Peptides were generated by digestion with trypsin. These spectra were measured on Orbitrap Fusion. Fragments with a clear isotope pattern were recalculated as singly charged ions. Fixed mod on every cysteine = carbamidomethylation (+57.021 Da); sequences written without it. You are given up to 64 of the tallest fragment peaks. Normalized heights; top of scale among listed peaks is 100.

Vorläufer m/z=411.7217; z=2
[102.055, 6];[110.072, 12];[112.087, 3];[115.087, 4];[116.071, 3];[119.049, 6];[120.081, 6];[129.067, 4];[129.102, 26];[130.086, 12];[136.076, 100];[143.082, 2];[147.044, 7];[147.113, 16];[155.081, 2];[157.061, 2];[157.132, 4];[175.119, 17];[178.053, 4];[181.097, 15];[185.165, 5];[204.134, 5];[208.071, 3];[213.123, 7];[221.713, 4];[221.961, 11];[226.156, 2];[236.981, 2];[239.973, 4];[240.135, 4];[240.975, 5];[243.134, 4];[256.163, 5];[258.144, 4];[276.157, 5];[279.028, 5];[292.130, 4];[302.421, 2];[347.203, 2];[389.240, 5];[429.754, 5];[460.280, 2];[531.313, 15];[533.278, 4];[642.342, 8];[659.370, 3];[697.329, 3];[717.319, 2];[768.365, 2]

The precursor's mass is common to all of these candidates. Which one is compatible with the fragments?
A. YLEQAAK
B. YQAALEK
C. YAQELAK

Best fit: B

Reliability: secure
Matched peaks:
E immonium 102.055
internal-AA-28 115.087
y1-18 129.102
y1-17 130.086
Y immonium 136.076
internal-AA 143.082
y1 147.113
internal-LE 243.134
y2-18 258.144
y2 276.157
b2 292.130
y3 389.240
y4 460.280
y5 531.313
y6-17 642.342
y6 659.370